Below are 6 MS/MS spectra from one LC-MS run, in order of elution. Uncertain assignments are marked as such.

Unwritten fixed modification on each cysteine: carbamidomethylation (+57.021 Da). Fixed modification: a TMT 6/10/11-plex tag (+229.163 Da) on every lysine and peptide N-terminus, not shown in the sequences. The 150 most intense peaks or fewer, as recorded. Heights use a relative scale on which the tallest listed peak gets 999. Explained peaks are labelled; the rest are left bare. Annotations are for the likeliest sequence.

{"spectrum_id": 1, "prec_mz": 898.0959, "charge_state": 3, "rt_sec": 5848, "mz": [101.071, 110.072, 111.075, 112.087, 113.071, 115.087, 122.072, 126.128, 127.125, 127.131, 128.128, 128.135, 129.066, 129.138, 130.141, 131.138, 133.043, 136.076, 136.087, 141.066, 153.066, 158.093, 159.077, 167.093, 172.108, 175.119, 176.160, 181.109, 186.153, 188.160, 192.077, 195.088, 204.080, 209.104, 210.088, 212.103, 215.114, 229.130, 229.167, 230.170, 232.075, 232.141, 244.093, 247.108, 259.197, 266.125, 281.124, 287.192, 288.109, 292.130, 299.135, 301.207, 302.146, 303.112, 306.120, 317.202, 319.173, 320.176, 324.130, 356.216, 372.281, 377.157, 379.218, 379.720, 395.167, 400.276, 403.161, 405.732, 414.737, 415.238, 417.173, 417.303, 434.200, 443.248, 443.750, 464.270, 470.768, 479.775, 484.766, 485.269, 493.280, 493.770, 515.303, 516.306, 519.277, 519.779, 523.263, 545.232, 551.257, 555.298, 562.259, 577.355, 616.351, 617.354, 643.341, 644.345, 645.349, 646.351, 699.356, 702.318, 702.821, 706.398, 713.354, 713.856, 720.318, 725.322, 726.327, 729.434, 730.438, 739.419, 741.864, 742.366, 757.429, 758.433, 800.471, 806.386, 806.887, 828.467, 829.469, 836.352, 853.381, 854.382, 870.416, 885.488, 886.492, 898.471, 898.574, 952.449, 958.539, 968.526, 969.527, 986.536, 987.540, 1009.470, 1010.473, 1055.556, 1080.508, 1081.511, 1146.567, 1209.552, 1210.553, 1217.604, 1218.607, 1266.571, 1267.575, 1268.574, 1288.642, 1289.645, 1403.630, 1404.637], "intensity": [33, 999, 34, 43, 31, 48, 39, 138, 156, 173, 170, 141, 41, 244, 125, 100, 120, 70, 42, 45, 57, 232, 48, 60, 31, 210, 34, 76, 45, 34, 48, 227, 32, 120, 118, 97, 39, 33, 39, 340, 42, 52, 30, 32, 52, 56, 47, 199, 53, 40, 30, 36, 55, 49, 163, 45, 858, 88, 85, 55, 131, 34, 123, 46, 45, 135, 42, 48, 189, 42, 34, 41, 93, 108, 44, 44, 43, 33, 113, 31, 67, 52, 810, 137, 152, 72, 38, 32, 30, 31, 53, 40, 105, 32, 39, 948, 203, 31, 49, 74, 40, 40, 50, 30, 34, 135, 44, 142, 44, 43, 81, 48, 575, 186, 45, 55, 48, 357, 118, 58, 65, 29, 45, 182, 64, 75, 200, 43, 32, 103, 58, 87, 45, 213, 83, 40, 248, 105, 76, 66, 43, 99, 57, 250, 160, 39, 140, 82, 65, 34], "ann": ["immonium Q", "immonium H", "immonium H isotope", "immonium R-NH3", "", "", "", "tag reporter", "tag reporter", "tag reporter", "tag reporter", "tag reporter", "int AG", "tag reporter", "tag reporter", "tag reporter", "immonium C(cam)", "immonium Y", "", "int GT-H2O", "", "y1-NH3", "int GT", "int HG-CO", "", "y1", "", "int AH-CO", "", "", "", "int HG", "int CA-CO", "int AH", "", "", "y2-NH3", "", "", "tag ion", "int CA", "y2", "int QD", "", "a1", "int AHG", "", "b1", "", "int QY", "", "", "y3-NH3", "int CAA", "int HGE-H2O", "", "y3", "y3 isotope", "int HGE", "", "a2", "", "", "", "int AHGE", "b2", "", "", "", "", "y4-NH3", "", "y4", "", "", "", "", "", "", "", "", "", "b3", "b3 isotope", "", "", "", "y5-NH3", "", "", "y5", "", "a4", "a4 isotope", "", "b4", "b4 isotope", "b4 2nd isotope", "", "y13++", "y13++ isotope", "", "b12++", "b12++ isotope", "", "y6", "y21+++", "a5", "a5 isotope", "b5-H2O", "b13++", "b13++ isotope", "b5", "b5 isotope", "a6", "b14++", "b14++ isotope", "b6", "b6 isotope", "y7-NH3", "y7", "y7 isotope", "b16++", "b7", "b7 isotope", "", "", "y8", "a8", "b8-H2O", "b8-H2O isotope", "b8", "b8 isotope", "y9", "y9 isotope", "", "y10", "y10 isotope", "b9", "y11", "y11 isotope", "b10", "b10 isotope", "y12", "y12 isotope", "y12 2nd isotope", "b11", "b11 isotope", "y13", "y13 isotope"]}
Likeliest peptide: GIDEIAGTCAAHGEAGVQYQDSGR as its M+1 isotope, probability 0.99

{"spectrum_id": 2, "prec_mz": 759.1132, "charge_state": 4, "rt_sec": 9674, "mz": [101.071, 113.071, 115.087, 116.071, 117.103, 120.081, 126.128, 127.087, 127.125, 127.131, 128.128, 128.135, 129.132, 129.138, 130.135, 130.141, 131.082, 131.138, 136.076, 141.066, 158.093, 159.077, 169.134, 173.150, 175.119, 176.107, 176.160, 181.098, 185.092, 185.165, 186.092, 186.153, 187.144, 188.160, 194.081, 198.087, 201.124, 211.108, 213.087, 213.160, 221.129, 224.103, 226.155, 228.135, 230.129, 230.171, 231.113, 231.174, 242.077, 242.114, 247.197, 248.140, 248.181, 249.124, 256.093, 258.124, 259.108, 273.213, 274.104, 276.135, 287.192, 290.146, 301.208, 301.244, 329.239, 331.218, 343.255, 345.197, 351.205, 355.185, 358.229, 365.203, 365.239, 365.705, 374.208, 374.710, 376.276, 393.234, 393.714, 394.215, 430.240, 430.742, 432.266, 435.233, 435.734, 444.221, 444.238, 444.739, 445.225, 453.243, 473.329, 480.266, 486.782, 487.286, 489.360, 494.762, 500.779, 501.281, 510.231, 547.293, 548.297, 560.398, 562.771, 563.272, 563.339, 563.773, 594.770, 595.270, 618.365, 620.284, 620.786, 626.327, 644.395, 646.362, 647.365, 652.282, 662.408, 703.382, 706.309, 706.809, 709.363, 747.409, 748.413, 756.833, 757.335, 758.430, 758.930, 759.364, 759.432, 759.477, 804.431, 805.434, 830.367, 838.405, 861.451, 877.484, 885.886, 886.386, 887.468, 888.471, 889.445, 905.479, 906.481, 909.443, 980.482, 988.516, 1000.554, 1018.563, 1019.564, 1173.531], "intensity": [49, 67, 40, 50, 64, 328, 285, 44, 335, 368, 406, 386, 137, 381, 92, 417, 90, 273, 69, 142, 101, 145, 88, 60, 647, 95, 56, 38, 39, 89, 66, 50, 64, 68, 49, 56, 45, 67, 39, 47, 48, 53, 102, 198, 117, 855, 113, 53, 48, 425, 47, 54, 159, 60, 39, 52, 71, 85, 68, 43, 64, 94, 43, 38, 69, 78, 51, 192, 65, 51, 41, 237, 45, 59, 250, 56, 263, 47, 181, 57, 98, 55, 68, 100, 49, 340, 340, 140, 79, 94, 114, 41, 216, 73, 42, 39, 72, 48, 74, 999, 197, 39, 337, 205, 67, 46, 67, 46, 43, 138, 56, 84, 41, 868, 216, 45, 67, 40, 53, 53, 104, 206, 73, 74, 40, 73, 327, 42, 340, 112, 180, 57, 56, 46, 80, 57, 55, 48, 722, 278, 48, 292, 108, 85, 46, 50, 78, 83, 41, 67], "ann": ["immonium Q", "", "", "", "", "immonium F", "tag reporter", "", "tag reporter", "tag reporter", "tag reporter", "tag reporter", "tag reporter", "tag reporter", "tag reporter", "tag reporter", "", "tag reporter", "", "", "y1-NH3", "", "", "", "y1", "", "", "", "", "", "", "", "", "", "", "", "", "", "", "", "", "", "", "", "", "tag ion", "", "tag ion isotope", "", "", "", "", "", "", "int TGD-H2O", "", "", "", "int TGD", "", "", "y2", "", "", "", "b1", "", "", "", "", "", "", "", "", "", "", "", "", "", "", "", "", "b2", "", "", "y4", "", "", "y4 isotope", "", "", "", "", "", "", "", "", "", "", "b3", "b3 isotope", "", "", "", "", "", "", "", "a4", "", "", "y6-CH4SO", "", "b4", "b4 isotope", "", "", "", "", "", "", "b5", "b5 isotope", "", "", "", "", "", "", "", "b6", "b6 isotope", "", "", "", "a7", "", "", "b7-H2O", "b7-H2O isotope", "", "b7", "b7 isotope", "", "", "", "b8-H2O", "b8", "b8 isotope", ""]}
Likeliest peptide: TTDVTGTIIQFTGDDGSAAEMVM[+15.9949]PGDR as its M+3 isotope, probability 0.45; TTDVTGTIIQFTGDDGSAAEM[+15.9949]VMPGDR as its M+3 isotope, probability 0.40; TTDVTGTIIQ[+0.9840]FTGDDGSAAEM[+15.9949]VMPGDR as its M+2 isotope, probability 0.05

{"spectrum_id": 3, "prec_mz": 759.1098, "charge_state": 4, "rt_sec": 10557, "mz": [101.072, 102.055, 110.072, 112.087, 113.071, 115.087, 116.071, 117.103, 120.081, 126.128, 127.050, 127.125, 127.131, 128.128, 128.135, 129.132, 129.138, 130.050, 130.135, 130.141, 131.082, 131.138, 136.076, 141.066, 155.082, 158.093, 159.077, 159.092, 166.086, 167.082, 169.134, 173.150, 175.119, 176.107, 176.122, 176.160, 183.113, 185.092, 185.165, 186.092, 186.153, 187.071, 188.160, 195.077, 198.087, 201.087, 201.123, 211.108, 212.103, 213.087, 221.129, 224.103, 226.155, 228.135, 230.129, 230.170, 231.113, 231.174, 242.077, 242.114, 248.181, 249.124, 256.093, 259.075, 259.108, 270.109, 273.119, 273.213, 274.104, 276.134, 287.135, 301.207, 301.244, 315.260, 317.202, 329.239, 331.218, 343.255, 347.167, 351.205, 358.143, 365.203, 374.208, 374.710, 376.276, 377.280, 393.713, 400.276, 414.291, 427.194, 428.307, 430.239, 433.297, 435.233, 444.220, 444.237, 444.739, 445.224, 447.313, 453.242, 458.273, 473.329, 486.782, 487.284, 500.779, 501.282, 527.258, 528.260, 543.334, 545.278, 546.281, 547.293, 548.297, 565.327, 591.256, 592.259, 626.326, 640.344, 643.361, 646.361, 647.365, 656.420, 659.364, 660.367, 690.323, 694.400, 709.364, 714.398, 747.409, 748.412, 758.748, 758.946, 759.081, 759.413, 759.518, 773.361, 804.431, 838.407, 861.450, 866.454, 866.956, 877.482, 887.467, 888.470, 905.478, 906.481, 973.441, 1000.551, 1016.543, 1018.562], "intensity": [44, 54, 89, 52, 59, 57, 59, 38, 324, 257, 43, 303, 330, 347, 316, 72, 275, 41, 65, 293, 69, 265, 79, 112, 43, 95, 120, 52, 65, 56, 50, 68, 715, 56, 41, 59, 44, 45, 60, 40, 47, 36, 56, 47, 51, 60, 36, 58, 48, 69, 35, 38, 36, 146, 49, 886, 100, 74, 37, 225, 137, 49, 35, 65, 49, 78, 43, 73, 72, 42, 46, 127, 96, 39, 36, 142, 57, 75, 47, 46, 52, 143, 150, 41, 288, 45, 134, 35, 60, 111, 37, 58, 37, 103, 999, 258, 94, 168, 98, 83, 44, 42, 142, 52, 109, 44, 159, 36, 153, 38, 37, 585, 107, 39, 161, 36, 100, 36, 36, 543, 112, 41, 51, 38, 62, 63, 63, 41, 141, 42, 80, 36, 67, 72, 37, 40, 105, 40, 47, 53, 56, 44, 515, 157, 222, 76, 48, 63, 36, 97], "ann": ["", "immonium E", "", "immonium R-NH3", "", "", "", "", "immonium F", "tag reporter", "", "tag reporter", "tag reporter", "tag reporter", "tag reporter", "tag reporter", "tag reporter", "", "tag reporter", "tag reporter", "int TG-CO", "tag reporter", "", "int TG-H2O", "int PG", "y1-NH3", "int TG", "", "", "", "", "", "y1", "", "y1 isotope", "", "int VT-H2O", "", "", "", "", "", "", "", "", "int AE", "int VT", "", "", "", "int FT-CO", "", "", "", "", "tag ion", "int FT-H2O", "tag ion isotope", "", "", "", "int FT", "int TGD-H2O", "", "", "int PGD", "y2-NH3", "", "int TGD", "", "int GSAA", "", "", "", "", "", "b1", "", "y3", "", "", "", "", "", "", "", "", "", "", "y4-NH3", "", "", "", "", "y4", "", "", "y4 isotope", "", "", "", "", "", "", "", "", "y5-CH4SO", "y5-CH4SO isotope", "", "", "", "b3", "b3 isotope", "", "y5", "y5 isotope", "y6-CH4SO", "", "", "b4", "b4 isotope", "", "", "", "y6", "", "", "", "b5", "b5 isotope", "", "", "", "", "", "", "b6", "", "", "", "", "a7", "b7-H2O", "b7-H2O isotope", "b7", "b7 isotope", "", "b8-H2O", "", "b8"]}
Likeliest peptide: TTDVTGTIIQ[+0.9840]FTGDDGSAAEMVM[+15.9949]PGDR as its M+2 isotope, probability 0.85

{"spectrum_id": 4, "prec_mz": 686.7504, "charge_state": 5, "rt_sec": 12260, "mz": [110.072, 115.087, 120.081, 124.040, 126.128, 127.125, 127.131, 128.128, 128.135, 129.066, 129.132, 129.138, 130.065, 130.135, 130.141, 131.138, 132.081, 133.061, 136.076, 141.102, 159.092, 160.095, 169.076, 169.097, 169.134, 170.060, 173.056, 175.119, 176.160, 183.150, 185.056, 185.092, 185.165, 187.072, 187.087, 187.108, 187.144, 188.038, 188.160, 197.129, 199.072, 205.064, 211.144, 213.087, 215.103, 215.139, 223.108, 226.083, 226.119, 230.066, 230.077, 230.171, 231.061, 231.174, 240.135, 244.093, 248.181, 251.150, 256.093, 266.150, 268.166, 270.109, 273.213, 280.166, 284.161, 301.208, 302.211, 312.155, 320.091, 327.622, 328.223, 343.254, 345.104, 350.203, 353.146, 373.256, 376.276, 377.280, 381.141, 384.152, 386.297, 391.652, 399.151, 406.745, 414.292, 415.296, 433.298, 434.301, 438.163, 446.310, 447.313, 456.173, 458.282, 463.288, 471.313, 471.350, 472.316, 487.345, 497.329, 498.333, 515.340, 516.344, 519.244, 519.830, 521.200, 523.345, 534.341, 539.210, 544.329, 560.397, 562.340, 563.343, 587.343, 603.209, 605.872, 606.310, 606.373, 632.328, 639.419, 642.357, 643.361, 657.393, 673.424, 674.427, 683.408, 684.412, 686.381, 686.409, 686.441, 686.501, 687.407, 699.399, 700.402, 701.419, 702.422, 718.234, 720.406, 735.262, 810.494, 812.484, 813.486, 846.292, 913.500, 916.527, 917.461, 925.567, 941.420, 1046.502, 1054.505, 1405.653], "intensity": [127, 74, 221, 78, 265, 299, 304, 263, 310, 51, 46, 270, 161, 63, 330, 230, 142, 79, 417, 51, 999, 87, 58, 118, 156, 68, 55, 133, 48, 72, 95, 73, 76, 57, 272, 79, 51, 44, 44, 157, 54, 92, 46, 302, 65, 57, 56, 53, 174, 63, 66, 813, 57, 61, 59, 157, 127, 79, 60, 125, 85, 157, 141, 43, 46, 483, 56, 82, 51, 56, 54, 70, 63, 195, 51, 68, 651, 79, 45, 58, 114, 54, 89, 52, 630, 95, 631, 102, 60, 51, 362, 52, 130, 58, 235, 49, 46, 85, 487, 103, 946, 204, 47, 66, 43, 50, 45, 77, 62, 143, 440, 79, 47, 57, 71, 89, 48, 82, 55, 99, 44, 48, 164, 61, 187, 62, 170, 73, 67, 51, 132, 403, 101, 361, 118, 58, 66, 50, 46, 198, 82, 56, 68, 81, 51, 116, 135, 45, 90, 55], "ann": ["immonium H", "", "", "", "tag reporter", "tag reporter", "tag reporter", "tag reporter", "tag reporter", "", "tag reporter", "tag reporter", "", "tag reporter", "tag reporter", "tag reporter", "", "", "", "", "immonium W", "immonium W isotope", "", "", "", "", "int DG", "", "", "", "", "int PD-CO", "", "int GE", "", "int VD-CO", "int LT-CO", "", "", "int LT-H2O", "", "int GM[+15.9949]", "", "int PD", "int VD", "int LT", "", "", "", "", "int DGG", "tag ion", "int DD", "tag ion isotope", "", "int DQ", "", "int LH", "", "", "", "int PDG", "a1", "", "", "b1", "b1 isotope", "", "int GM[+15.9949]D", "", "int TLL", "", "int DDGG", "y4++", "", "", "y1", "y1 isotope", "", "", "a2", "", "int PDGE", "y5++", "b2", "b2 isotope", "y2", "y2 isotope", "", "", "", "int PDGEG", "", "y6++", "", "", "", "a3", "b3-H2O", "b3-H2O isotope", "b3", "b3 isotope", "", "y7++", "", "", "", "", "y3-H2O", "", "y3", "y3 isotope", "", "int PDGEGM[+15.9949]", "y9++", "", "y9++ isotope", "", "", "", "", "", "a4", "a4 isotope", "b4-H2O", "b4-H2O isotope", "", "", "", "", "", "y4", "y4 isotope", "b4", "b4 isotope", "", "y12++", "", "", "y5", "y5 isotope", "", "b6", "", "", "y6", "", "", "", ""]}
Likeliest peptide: ALTWPDGEGM[+15.9949]DQIVDDGGDATLLLHEGK as its M+2 isotope, probability 0.99

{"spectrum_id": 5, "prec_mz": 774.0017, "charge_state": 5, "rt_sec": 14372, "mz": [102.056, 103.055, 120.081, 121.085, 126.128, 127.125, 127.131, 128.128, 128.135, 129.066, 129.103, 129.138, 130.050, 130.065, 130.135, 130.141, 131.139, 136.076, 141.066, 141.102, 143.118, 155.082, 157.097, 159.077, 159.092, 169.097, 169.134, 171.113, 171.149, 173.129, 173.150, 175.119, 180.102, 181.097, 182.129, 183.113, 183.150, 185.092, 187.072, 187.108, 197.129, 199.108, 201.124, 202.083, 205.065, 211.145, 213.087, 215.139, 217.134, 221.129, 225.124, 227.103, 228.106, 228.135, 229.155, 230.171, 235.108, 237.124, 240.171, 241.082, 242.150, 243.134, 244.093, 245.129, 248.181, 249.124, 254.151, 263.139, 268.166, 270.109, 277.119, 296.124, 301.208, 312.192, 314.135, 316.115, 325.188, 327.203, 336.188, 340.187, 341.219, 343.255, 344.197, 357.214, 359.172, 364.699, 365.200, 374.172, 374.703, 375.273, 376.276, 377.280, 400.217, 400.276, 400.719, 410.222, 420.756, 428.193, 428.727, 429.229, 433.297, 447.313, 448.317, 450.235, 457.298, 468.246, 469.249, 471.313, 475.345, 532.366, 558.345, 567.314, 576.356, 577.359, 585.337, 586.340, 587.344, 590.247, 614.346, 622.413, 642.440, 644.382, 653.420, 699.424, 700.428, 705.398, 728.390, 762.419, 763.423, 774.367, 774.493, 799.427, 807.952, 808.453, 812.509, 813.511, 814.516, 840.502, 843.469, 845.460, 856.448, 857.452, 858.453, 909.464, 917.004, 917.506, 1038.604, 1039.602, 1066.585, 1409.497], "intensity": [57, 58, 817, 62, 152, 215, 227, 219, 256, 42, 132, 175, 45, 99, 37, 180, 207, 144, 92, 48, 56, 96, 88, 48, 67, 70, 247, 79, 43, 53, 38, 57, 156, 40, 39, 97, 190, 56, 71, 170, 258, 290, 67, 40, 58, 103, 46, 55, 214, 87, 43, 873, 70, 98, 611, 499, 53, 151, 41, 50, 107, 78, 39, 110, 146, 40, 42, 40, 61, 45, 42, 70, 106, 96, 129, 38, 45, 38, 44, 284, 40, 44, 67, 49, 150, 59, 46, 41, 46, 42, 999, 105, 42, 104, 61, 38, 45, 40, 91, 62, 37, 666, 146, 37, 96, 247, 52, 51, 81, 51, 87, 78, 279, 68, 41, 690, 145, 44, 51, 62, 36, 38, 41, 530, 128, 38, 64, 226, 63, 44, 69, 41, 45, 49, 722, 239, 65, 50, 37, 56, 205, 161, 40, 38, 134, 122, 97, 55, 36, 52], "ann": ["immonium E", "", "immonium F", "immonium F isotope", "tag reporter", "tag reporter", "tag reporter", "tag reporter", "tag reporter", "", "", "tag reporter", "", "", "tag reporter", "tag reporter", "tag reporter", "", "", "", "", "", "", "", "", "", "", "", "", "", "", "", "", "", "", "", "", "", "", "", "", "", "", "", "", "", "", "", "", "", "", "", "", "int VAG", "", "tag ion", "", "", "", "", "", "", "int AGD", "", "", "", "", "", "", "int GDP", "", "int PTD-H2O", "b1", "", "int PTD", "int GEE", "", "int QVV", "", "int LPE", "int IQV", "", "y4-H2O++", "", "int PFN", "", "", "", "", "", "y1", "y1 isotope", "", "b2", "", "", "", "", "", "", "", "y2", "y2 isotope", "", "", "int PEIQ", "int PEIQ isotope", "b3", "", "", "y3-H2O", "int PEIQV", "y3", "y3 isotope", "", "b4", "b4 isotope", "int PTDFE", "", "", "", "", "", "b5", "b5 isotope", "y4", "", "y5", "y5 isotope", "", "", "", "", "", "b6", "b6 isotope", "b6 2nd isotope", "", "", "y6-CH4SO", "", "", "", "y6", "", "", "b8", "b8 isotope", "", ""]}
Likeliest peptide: AVADLLPEIQVVAGDPFNSSPTDFELM[+15.9949]GEEAK as its M+2 isotope, probability 0.85

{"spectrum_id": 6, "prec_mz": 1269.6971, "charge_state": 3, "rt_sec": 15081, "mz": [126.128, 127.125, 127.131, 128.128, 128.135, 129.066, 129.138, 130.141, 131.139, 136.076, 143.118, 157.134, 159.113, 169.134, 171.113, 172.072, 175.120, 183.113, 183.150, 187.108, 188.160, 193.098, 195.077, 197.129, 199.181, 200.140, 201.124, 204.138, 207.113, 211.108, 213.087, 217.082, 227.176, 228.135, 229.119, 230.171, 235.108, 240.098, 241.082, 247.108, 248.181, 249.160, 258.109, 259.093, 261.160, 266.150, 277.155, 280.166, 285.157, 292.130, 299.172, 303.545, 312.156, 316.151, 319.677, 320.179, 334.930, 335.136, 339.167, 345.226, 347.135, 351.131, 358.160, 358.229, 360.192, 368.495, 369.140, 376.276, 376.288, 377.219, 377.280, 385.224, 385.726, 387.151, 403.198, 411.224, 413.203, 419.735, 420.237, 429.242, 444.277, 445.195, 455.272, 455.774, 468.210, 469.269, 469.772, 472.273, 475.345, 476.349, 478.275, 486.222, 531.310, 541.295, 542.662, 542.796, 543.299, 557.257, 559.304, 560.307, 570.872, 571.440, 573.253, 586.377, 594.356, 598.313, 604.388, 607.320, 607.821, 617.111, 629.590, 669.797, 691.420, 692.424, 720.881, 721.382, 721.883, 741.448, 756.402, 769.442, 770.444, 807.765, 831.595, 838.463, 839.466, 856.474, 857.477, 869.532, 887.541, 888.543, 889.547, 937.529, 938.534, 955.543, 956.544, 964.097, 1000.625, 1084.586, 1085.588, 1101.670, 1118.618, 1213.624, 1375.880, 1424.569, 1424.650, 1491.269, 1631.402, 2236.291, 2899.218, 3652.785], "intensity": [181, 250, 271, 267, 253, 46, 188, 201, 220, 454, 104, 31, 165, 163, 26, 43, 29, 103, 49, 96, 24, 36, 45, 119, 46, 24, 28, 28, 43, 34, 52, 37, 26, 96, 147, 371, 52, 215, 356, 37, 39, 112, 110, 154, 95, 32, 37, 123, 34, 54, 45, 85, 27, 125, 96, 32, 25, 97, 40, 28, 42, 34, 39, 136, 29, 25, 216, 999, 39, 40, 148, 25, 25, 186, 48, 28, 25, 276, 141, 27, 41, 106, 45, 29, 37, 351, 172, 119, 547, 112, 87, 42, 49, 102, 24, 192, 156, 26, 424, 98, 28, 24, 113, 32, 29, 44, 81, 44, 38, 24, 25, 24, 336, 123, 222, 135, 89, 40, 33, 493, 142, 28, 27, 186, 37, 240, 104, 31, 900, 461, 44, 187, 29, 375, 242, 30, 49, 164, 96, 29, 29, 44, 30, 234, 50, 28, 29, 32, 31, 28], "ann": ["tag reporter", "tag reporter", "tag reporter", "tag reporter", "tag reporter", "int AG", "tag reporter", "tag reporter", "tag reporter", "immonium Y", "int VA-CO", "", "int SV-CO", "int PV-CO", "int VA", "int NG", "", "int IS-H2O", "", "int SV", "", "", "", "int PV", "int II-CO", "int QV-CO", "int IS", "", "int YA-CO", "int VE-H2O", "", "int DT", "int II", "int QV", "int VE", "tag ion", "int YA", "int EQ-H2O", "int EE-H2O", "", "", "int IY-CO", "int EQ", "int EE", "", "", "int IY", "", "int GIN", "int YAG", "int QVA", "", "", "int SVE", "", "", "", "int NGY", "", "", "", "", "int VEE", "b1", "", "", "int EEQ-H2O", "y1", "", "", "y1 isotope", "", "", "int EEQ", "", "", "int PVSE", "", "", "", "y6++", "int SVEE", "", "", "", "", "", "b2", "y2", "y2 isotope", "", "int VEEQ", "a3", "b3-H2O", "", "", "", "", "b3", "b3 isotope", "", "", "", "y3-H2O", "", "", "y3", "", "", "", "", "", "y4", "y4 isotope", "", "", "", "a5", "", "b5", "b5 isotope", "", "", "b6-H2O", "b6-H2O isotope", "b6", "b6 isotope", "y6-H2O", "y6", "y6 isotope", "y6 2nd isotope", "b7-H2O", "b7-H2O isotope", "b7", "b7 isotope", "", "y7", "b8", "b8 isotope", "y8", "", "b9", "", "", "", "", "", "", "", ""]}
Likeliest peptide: QNSPISVEEQVAIIYAGINGYLDTIPVSEVK as its M+2 isotope, probability 0.70; QNSPISVEEQVAIIYAGIN[+0.9840]GYLDTIPVSEVK as its M+1 isotope, probability 0.25
Either deamidation, or the instrument picked a heavier isotope.

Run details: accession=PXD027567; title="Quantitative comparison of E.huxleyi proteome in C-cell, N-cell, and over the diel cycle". The material is from Emiliania huxleyi. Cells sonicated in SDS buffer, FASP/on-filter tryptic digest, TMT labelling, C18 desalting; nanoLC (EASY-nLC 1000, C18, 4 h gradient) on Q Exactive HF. Cleaved with trypsin. The mass spectrometer used was Q Exactive HF, with HCD as the fragmentation method.